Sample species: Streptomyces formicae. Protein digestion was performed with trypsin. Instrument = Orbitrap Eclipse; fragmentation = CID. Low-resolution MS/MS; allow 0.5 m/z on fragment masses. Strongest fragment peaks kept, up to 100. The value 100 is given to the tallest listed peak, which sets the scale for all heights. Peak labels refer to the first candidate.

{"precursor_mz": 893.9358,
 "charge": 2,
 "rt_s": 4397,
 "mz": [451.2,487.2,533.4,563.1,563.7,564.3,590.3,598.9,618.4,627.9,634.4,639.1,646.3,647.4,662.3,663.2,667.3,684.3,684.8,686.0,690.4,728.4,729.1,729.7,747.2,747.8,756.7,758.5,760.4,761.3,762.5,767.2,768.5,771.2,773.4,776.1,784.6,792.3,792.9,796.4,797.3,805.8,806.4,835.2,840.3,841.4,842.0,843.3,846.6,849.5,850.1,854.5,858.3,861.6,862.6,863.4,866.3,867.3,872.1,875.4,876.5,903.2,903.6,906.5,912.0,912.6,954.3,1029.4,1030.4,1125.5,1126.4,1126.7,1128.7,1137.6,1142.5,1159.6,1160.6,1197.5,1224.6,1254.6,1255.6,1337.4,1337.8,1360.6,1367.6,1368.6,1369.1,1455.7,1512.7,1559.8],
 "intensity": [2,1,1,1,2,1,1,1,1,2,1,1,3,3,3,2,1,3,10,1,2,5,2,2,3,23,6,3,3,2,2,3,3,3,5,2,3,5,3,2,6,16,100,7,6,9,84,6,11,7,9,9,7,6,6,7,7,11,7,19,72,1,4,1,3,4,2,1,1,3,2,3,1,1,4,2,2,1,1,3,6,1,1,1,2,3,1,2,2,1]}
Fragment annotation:
662.3 → y7
1125.5 → b8
1254.6 → b9
806.4 → a5
1126.4 → b8 iso1
Suggested sequence: [+304.2071]-DAVDEAGYELSGVAS (prob. 0.90)
Mods: a TMTpro tag on the N-terminus
Mass error: -1.3 ppm
Backbone bonds with an ion: 2 of 14
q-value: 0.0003
Source protein: Copper chaperone (KY5_2889, A0A291Q8U1)
Residues whose order the peaks leave open: D1-Y8, L10-S15